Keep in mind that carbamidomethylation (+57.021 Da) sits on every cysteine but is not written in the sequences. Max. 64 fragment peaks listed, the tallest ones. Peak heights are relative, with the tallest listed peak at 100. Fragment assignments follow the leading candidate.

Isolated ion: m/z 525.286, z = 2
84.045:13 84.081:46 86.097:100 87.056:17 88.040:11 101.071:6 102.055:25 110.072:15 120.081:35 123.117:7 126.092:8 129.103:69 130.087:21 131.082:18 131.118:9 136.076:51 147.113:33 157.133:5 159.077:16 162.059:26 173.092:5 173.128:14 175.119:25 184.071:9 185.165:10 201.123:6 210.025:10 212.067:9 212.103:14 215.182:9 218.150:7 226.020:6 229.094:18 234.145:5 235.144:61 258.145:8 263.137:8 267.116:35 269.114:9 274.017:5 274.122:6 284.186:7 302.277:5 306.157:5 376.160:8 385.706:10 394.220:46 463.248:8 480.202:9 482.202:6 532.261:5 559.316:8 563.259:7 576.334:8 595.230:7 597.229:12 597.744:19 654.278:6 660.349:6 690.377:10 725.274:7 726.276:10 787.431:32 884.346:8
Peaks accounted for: 147.113 [y1 +K], 234.145 [y2 +S], 463.248 [y4 +TQ], 576.334 [y5 +L], 690.377 [y6 +N], 787.431 [y7 +P], 394.220 [y7^2+], 263.137 [b2 +YV], 129.103 [y1-H2O], 130.087 [y1-NH3], 559.316 [y5-NH3], 385.706 [y7-NH3^2+], 235.144 [a2], 84.045 [Imm-Q-NH3], 84.081 [Imm-K-NH3], 86.097 [Imm-L/I], 87.056 [Imm-N], 101.071 [Imm-Q], 136.076 [Imm-Y]
Interpretation: YVPNLTQSK
ID confidence: almost certain
Modifications: none; Molecular formula: C47H76N12O15; Theoretical neutral mass: 1048.5553 Da; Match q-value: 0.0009; Protein match: Coenzyme Q-binding protein COQ10 START domain-containing protein (Esi_0087_0008, D7G841); Position in protein: 54-62; Organism: Ectocarpus siliculosus; Residues the ladder does not order: Y1-V2, T6-Q7

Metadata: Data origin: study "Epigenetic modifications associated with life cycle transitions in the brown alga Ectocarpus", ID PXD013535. The analysed material came from Ectocarpus siliculosus. Recorded for this sample: strain: Ec32; material: histones from isolated nuclei; extract: acid-extracted histones, SDS-PAGE gel band, protease digest. Cleavage enzyme: trypsin. Data were collected with HCD fragmentation on Q Exactive HF-X.